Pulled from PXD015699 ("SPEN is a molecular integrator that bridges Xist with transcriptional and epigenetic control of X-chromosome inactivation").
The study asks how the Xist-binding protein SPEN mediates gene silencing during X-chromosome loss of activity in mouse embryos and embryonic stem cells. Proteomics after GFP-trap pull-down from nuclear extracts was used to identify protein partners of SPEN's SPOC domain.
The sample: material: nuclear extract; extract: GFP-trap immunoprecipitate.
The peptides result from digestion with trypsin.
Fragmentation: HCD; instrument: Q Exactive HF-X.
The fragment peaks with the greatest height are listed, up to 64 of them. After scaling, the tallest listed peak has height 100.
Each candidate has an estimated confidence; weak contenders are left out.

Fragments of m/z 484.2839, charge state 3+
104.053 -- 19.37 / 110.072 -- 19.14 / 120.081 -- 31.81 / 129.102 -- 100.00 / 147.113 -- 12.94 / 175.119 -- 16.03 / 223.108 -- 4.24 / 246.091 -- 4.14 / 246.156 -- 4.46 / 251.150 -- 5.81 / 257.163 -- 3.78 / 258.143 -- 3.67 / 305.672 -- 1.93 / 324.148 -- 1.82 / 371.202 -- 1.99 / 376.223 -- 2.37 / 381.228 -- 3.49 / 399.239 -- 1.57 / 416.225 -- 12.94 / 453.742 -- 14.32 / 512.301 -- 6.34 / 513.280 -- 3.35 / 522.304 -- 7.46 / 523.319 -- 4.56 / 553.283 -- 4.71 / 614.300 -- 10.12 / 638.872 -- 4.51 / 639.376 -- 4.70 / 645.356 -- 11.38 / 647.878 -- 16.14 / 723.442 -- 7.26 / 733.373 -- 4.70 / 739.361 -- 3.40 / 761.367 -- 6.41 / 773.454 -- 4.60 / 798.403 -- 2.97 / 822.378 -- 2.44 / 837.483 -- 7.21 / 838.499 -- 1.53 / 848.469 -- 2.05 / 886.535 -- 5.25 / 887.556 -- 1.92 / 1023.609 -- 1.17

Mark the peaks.
mz,ion
129.10,a2
110.07,immonium H
647.88,y12++
147.11,y1
645.36,y6
512.30,y9++
251.15,int. LH
886.54,y8
639.38,y12-H2O++ isotope
773.45,y7
638.87,y12-H2O++
257.16,y2-H2O
258.14,y2-NH3
376.22,y3

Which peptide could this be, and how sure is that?
GVGTLHLKPTATQK, very strong, 99%

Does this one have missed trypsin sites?
Count: 0.

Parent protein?
Nuclear pore complex protein Nup50 (Nup50, Q9JIH2), residues 375 to 388.